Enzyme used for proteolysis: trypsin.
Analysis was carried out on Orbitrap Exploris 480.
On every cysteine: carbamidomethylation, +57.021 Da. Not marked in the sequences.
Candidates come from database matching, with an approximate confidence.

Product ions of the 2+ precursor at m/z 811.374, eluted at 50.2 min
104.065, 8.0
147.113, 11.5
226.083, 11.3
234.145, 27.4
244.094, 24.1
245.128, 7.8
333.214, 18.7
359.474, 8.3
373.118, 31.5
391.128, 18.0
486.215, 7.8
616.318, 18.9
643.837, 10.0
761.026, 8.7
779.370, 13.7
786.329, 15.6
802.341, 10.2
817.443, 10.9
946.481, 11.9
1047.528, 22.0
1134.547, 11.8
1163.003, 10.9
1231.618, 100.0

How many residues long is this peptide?
Residues: 14.

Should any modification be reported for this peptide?
Yes, it has oxidation on M3.

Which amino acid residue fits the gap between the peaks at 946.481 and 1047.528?
Delta = 101.047; match: threonine (T) (residue mass 101.048).

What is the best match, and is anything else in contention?
ENM[+15.9949]PSTEQQDIVSK
How sure: confident
Close rivals: none

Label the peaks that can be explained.
  147.113 y1
  226.083 b2-H2O
  234.145 y2
  244.094 b2
  333.214 y3
  373.118 b3-H2O
  391.128 b3
  616.318 y11^2+
  779.370 precursor-CH4SO^2+
  817.443 y7
  946.481 y8
  1047.528 y9
  1231.618 y11

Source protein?
Cytochrome c oxidase subunit 5A, mitochondrial (COX5A, P00424), residues 39 to 52.

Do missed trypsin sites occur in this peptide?
No missed sites.

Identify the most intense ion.
Identity of m/z 1231.618: y11 - the last 11 residues (PSTEQQDIVSK), charge 1+.